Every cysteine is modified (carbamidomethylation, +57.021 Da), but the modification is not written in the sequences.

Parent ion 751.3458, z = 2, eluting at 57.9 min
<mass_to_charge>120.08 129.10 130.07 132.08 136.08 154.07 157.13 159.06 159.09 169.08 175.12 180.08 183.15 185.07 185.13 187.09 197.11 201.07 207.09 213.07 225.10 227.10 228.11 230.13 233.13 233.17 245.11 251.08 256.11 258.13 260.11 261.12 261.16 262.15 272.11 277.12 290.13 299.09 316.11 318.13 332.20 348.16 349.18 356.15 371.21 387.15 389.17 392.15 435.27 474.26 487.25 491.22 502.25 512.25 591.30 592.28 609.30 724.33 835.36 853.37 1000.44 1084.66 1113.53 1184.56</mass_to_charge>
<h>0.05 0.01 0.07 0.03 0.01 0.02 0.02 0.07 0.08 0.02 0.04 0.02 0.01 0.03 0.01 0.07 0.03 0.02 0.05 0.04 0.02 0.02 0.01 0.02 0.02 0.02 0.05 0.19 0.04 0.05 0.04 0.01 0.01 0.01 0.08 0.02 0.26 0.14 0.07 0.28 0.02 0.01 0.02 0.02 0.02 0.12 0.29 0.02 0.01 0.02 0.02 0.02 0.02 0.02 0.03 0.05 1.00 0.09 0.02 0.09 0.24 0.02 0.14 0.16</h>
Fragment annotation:
| m/z | ion |
|---|---|
| 175.12 | y1 +R |
| 262.15 | y2 +S |
| 349.18 | y3 +S |
| 512.25 | y4 +Y |
| 609.30 | y5 +P |
| 724.33 | y6 +D |
| 853.37 | y7 +E |
| 1000.44 | y8 +F |
| 1113.53 | y9 +L |
| 1184.56 | y10 +A |
| 318.13 | b2 +MW |
| 389.17 | b3 +A |
| 502.25 | b4 +L |
| 591.30 | y5-H2O |
| 592.28 | y5-NH3 |
| 835.36 | y7-H2O |
| 290.13 | a2 |
| 474.26 | a4 |
| 157.13 | AL-CO internal |
| 185.13 | AL internal |
| 230.13 | WA-CO internal |
| 233.13 | PY-CO internal |
| 233.17 | LF-CO internal |
| 258.13 | WA internal |
| 261.12 | PY internal |
| 261.16 | LF internal |
| 277.12 | FE internal |
| 332.20 | ALF internal |
| 348.16 | PYS internal |
| 371.21 | WAL internal |
| 392.15 | FED internal |
| 120.08 | Imm-F |
| 136.08 | Imm-Y |
| 159.09 | Imm-W |
Proposed peptide: MWALFEDPYSSR
Estimated probability: 99%
Mods: none | Precursor error: +4.2 ppm | Matched intensity: 70% | Cleavages seen: 10 of 11 | Observed mass: 1500.677 Da

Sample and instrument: The sample was prepared from Homo sapiens. Proteolysis was carried out with trypsin. Precursors were fragmented using HCD.